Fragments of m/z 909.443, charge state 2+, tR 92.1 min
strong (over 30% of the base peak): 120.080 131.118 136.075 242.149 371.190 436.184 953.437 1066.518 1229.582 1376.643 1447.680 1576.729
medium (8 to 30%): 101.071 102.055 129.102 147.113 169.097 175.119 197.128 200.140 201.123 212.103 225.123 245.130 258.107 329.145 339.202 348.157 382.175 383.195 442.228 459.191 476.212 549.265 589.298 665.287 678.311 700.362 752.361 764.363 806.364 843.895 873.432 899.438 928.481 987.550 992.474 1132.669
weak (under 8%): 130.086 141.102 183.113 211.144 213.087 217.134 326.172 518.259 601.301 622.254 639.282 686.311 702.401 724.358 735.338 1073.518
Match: IQEAFYIFQELC(cam)EK (confidence 99%)
Backbone bonds with an ion: 11 of 13
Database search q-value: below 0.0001
Measured neutral mass: 1816.871 Da
Fragment annotation: imm(Q) at 101.071; imm(E) at 102.055; imm(F) at 120.080; y1-H2O at 129.102; y1-NH3 at 130.086; imm(Y) at 136.075; y1 at 147.113; b2-NH3 at 225.123; b2 at 242.149; int(QE) at 258.107; int(QEA) at 329.145; b3 at 371.190; int(AFY) at 382.175; y3 at 436.184; b4 at 442.228; int(QEAF) at 476.212; int(IFQE) at 518.259; y4 at 549.265; b5 at 589.298; y5 at 678.311; b6-NH3 at 735.338; b6 at 752.361; y6 at 806.364; y13-H2O++ at 843.895; y7 at 953.437; y8 at 1066.518; y9 at 1229.582; y10 at 1376.643; y11 at 1447.680; y12 at 1576.729

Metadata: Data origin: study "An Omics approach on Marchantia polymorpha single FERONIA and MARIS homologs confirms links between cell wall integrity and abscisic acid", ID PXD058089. The sample was prepared from Marchantia polymorpha. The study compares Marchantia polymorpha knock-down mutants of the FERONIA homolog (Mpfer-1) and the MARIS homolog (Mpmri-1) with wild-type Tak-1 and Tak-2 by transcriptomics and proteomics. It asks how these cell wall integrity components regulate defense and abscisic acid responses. Sample conditions: run type: fraction series; material: thallus with rhizoids; pooled conditions: Tak-1, Tak-2, Mpfer-1, Mpmri-1; extract: strong cation exchange fractionation; fraction: SCX fraction 8. The proteins had been digested by trypsin. Mass spectrometer Q Exactive Plus, fragmentation HCD.